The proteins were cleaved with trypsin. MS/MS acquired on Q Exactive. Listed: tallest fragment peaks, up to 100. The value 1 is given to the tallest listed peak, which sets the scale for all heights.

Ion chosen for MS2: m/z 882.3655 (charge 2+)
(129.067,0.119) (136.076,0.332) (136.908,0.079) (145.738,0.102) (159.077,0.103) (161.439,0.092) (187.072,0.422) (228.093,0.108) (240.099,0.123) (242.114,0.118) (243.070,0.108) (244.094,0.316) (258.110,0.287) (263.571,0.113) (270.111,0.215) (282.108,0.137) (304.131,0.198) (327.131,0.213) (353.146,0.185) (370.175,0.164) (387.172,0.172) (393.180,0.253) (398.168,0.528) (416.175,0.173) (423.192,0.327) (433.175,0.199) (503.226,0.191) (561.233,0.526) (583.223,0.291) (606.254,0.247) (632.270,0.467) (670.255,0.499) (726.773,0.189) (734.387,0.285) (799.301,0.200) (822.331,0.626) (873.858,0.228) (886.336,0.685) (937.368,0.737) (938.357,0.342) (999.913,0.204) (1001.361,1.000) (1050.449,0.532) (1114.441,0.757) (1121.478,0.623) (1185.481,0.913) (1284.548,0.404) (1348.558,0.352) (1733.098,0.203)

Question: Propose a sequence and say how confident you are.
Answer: AGEGTYALDSESC[+57.0215]M[+15.9949]EK (secure)

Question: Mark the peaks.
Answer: b2 = 129.07, immonium Y = 136.08, int. GT = 159.08, int. GE = 187.07, b3-H2O = 240.10, int. GEG = 244.09, b3 = 258.11, int. GTYA = 393.18, b5-H2O = 398.17, b5 = 416.18, y3 = 423.19, b6-H2O = 561.23, y4 = 583.22, y5-CH4SO = 606.25, b7-H2O = 632.27, y5 = 670.26, y6 = 799.30, y7-CH4SO = 822.33, p-NH3++ = 873.86, y7 = 886.34, y8-CH4SO = 937.37, y8 = 1001.36, y9-CH4SO = 1050.45, y9 = 1114.44, y10-CH4SO = 1121.48, y10 = 1185.48, y11-CH4SO = 1284.55, y11 = 1348.56

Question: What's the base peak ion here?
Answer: The ion at m/z 1001.361 is y8, corresponding to the last 8 residues (DSESCMEK), charge 1+.

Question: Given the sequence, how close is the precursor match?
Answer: The mass error is +7.9 ppm, as the calculated m/z is 882.3586.

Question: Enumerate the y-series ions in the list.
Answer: y3, y4, y5, y6, y7, y8, y9, y10 and y11.

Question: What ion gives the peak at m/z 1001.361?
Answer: The ion at m/z 1001.361 is y8, corresponding to the last 8 residues (DSESCMEK), charge 1+.